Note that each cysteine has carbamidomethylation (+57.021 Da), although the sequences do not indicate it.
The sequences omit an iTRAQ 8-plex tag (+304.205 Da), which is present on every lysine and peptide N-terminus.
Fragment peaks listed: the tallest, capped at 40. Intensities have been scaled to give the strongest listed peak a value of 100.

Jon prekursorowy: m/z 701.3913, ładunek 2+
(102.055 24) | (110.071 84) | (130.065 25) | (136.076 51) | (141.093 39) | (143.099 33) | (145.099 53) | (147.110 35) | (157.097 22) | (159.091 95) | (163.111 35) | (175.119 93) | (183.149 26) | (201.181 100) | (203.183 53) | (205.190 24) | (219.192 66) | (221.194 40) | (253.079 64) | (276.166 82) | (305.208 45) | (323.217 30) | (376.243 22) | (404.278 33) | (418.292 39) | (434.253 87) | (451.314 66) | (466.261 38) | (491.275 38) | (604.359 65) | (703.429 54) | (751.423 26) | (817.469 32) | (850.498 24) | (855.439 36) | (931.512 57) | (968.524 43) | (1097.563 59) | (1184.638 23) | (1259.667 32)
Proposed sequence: ELGFVFETR
Est. probability: 99%
Also possible: nothing close
Molecular formula: C58[13C]7H100N15[15N]O18
Calculated monoisotopic mass: 1400.7607 Da
Intensity explained: 25%
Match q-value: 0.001
Residues the ladder does not order: F6-E7
Fragment matches:
(102.055 24) "E immonium" | (110.071 84) "?" | (130.065 25) "?" | (136.076 51) "?" | (141.093 39) "?" | (143.099 33) "?" | (145.099 53) "?" | (147.110 35) "?" | (157.097 22) "?" | (159.091 95) "?" | (163.111 35) "?" | (175.119 93) "y1" | (183.149 26) "?" | (201.181 100) "?" | (203.183 53) "?" | (205.190 24) "?" | (219.192 66) "?" | (221.194 40) "?" | (253.079 64) "?" | (276.166 82) "y2" | (305.208 45) "?" | (323.217 30) "?" | (376.243 22) "?" | (404.278 33) "?" | (418.292 39) "?" | (434.253 87) "b1" | (451.314 66) "?" | (466.261 38) "?" | (491.275 38) "?" | (604.359 65) "b3" | (703.429 54) "?" | (751.423 26) "b4" | (817.469 32) "?" | (850.498 24) "b5" | (855.439 36) "y7" | (931.512 57) "?" | (968.524 43) "y8" | (1097.563 59) "?" | (1184.638 23) "?" | (1259.667 32) "?"

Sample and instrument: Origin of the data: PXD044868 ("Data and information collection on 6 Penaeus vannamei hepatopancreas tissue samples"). The sample was obtained from Penaeus vannamei. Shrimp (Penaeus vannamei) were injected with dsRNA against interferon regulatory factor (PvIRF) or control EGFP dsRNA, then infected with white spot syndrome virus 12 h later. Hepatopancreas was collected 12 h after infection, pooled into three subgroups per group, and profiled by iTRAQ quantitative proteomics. Experimental condition: material: hepatopancreas; treatment: white spot syndrome virus infection; time: 12 h post infection. Digestion protease: trypsin. Data were collected on Q Exactive HF.